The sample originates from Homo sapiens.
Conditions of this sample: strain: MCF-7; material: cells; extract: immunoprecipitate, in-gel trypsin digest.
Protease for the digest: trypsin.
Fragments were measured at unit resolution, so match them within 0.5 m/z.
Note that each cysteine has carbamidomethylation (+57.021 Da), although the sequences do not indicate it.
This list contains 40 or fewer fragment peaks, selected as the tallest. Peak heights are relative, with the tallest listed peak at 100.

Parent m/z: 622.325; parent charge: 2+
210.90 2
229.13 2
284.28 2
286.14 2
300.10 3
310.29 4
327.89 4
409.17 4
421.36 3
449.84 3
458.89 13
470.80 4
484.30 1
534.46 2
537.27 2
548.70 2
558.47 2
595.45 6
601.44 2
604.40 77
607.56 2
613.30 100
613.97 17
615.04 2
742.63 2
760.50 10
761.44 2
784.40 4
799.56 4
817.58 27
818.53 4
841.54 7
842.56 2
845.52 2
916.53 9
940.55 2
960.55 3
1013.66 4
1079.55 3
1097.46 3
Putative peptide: [+42.0106]-EGVVGPELHHK - strong, 85%
Monoisotopic mass: 1242.6357 Da | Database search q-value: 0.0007 | From protein: Plectin (PLEC, Q15149) | Protein's organism: Homo sapiens | Residues whose order the peaks leave open: E1-G2, P6-E7
Annotation: parent-H2O++ 613.30, y7 817.58, y8++ 458.89, y6 760.50, y8 916.53, y7 M+1 818.53, b4-H2O 409.17, y7-H2O 799.56, b3-H2O 310.29, b10 1097.46, y8-H2O++ 449.84, b9 960.55, b10-H2O 1079.55, a3 300.10, y3 421.36, y6 M+1 761.44, y4 534.46, y2 284.28, b2 229.13, b5 484.30